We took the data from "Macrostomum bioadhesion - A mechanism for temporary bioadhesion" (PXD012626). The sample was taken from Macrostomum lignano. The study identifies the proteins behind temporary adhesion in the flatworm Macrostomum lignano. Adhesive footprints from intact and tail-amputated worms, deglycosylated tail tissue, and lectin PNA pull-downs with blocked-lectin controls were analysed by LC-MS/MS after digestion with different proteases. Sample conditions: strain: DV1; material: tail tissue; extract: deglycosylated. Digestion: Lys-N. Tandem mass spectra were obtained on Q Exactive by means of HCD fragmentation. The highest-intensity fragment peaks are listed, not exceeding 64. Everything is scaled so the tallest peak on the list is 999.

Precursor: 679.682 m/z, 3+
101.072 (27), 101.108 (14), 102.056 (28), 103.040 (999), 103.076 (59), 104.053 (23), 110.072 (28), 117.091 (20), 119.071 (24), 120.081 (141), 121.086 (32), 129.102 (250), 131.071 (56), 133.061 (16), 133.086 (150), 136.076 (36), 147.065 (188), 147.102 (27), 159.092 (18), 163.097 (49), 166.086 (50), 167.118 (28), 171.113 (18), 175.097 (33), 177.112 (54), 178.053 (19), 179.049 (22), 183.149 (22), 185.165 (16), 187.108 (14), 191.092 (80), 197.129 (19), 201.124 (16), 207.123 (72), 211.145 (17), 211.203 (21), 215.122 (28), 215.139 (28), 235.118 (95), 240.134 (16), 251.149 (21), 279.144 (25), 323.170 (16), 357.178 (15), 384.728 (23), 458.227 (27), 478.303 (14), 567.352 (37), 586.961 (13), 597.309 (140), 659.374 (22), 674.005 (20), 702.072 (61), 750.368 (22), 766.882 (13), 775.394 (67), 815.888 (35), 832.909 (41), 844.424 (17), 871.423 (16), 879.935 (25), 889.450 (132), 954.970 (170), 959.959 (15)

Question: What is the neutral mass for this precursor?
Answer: 2036.024 Da, the result of (m/z minus 1.00728) times 3.

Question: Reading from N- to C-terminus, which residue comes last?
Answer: Residue: phenylalanine (F).

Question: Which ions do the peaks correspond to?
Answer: 166.086: y1+ +F, 750.368: y6+, 597.309: y9++ +MRR, 775.394: y12++ +QLD, 832.909: y13++ +D, 889.450: y14++ +L, 954.970: y15++ +M, 844.424: b7+, 879.935: b14++, 766.882: y12-NH3++, 871.423: b14-NH3++, 101.108: a1+, 674.005: p-NH3+++, 357.178: internal LDQ, 101.072: immonium Q, 102.056: immonium E, 104.053: immonium M, 120.081: immonium F, 121.086: immonium F 13C

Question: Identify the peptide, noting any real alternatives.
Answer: KMLDQLDMRRDVQEIF
Confidence: very high, 99%
Could also be: none in contention

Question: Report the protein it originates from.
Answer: RNA helicase (A0A1I8G6U9), residues 206 to 221 (other genes whose proteins hold it: 7).

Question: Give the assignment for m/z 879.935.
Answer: m/z 879.935 is identified as b14++, representing the first 14 residues (KMLDQLDMRRDVQE), charge 2+.

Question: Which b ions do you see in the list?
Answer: b7 and b14.